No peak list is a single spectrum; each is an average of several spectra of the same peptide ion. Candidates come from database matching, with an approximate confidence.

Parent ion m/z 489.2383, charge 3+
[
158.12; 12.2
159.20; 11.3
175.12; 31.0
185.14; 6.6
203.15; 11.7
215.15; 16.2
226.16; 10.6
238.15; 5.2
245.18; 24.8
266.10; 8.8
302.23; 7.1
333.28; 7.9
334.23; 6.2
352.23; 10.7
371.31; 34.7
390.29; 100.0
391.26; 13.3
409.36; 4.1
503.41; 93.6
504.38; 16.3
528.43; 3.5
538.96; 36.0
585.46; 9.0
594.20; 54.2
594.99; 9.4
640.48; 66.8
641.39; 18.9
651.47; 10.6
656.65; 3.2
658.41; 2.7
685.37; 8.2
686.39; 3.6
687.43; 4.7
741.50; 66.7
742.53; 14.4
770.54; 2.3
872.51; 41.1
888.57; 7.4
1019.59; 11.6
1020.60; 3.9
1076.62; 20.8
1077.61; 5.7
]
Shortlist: {"FNQGFMTHIASGR": "99%"}
Matched intensity: 74%; Bond coverage: 6 of 12; Order not shown by the fragments: F1-G4, I9-G12
Peak identities: y_1+ +R 175.12, y_5+ 503.41, y_6+ +H 640.48, y_7+ +T 741.50, y_7++ 371.31, y_8+ +M 872.51, y_9+ +F 1019.59, y_1-NH3+ 158.12, y_2-NH3+ 215.15, y_3-NH3+ 302.23, b_2-NH3+ 245.18, y_4+ or b_3+ 390.29, y_10++ or b_9++ 538.96, y_10+ or b_9+ 1076.62, y_5+ M+1 504.38, y_6+ M+1 641.39, y_7+ M+1 742.53, y_9+ M+1 1020.60

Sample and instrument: Sampled organism(s): Zea mays. Fragment ions were generated by HCD. Expect fragment mass errors of up to 0.5 m/z.